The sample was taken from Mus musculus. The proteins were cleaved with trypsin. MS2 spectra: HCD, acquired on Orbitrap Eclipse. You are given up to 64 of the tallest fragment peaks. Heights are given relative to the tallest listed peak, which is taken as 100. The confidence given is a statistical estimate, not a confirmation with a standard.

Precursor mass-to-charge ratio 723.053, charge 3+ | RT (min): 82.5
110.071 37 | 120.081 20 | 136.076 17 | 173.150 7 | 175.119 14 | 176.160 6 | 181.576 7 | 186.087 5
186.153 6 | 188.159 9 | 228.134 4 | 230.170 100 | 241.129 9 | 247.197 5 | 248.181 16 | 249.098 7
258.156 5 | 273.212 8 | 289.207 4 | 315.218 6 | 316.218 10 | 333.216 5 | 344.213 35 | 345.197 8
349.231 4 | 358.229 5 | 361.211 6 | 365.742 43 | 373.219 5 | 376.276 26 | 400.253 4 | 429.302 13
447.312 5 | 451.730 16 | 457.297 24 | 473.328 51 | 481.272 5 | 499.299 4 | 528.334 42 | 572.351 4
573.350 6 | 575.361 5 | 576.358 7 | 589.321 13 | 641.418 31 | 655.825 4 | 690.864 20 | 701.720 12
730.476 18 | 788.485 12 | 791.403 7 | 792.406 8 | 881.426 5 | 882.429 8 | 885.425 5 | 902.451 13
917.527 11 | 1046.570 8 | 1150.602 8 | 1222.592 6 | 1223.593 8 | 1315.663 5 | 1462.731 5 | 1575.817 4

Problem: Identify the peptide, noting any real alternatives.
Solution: (tmt)-NLALFEEEM(ox)DTRPK(tmt)
Certainty: almost certain
Lower-ranked matches: none found

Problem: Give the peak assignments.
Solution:
120.081  imm F
230.170  cleaved tag
258.156  int TR
315.218  y3^2
316.218  a1
344.213  b1
365.742  y4^2
376.276  y1
429.302  a2
457.297  b2
473.328  y2
528.334  b3
641.418  b4
701.720  prec-64^3
730.476  y4
788.485  b5
917.527  b6
1046.570  b7
1315.663  y9-64
1462.731  y10-64
1575.817  y11-64

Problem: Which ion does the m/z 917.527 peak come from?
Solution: Assignment for m/z 917.527: b6, i.e. the first 6 residues (NLALFE), charge 1+.